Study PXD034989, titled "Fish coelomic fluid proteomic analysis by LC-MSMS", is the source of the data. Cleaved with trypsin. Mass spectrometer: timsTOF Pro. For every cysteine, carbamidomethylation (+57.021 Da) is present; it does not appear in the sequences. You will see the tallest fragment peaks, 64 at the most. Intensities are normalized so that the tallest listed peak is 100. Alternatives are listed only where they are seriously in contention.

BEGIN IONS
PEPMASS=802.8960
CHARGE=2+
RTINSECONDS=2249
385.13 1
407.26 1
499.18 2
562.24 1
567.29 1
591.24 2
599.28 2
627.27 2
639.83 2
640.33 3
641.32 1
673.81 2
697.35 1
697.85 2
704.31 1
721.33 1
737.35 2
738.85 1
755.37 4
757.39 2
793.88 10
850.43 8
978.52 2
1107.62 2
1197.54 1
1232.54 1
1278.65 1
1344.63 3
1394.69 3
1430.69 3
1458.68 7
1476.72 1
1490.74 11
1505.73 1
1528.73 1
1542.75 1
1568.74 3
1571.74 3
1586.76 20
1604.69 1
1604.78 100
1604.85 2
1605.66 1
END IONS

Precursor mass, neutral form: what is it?
The calculation (m/z − 1.00728) × 2 returns 1603.777 Da.

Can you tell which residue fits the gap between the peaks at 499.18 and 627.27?
Difference 128.09, in line with lysine (K) (residue mass 128.09).

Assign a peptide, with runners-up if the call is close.
NPDGDKKPWCFIK (99%)

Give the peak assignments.
prec 1604.78
y12 1490.74
prec-H2O++ 793.88
y6 850.43
b12 1458.68
b7 755.37
a12 1430.69
y10++ M+1 640.33
y7 978.52
b7-H2O 737.35
int. PWCF 591.24
b5 499.18
y10++ 639.83
a6 599.28
y11++ M+1 697.85
b6 627.27
y4 567.29
y10 1278.65
y11++ 697.35
y3 407.26
int. PDGD 385.13
int. PDGDKK 641.32
b12-NH3++ 721.33

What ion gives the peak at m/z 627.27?
What appears at m/z 627.27 is b6, namely the first 6 residues (NPDGDK), charge 1+.

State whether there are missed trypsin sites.
Number missed: 1, directly after K6.

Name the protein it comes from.
trypsin (LOC113057136, A0A6P6L670, Carassius auratus), residues 284 to 296 (not unique: other genes encoding it, 17).